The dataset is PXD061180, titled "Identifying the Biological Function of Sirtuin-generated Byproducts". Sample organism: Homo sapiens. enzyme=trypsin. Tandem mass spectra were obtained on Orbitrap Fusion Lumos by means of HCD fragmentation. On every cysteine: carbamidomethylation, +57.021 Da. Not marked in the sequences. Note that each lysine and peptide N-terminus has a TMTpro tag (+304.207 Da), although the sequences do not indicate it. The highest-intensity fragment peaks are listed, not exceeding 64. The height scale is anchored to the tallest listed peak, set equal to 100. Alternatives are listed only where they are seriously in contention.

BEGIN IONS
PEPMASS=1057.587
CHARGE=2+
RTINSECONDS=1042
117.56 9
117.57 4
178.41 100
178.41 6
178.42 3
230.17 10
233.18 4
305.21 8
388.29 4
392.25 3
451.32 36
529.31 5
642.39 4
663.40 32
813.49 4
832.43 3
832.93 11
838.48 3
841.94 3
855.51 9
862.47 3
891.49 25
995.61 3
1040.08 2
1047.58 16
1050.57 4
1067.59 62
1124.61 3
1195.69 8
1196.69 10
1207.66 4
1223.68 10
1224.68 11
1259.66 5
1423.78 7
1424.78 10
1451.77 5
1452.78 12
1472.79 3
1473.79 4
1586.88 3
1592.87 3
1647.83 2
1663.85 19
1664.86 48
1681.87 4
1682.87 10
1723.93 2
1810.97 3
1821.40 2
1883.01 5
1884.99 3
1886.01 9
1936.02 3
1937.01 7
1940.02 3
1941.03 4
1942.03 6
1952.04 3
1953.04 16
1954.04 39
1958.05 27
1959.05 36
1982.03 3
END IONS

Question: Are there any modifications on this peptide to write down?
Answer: None to report.

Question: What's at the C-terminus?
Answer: K (lysine).

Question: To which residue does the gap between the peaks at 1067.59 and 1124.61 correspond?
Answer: Peak-to-peak difference 57.02; matches glycine (G), residue mass 57.02.

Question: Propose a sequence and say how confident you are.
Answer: SHLGRPDGVPMPDK
Confidence: near certain

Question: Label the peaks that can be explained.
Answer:
| m/z | ion |
|---|---|
| 451.32 | y1 |
| 663.40 | y3 |
| 891.49 | y5 |
| 1047.58 | y7 |
| 1259.66 | y9 |
| 1472.79 | y11 |
| 392.25 | b1 |
| 529.31 | b2 |
| 642.39 | b3 |
| 855.51 | b5 |
| 1067.59 | b7 |
| 1124.61 | b8 |
| 1223.68 | b9 |
| 1451.77 | b11 |
| 1663.85 | b13 |
| 832.43 | b13²⁺ |
| 838.48 | b5-NH3 |
| 1050.57 | b7-NH3 |
| 1195.69 | a9 |
| 1423.78 | a11 |
| 305.21 | tag ion |
| 1196.69 | a9+i |
| 1224.68 | b9+i |
| 1424.78 | a11+i |
| 1473.79 | y11+i |

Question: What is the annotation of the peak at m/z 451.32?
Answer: The m/z 451.32 peak is y1, meaning the last residue (K), charge 1+.